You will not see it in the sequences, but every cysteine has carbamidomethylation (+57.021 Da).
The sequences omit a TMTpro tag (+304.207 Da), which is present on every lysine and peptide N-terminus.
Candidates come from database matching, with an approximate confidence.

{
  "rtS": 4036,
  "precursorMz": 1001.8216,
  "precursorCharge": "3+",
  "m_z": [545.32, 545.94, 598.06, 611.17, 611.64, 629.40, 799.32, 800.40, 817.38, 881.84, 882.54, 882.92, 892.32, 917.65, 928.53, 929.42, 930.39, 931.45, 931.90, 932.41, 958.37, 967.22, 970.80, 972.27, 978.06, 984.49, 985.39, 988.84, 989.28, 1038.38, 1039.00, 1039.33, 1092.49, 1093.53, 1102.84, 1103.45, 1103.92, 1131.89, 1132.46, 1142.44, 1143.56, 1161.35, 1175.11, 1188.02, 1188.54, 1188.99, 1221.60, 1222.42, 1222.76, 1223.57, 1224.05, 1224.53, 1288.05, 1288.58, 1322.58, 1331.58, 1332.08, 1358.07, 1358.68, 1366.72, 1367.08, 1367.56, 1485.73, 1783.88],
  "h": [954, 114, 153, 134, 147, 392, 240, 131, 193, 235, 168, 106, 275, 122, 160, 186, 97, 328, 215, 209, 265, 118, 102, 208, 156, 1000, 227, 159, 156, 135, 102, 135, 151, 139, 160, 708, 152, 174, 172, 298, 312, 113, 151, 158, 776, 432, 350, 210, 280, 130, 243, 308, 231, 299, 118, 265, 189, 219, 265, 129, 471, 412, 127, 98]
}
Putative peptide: HLETGSYEPAEDEVDVEGLAQSAPR
Reliability: very strong
Error: -0.0 ppm; Explained intensity: 43%; Cleavages seen: 16 of 24; Species: Streptomyces formicae
Fragment annotation: 611.17 b8^2+ or y6-18, 629.40 y6, 799.32 y8, 800.40 y8 isotope, 817.38 b12^2+, 881.84 b13^2+, 892.32 y17^2+, 928.53 y9, 929.42 b6, 930.39 b6 isotope, 931.45 b14^2+, 988.84 b15^2+, 1038.38 b16^2+ or y19^2+, 1092.49 b7, 1103.45 b17^2+, 1131.89 b18^2+, 1142.44 y11, 1188.54 b19^2+, 1221.60 b8, 1222.42 b8 isotope, 1224.05 b20^2+, 1288.05 b21^2+, 1331.58 b22^2+, 1367.08 b23^2+, 1485.73 y14

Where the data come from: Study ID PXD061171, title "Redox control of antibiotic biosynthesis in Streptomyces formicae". In terms of species, the sample is from Streptomyces formicae. The study examines how the formicamycin biosynthetic gene cluster in Streptomyces formicae is regulated by its pathway-specific regulators, including the redox-sensitive MarR-family repressor ForJ. Whole-cell proteomics compared wild type with a forJ deletion mutant grown on solid medium, using TMT16plex multiplexing with high-pH reversed-phase fractionation. Sample details: material: whole-cell biomass; medium: SFM agar; time: 5 days growth. Proteolytic enzyme: trypsin. The fragmentation method was CID, and the measurements were made on Orbitrap Eclipse. Low-resolution MS/MS; allow 0.5 m/z on fragment masses.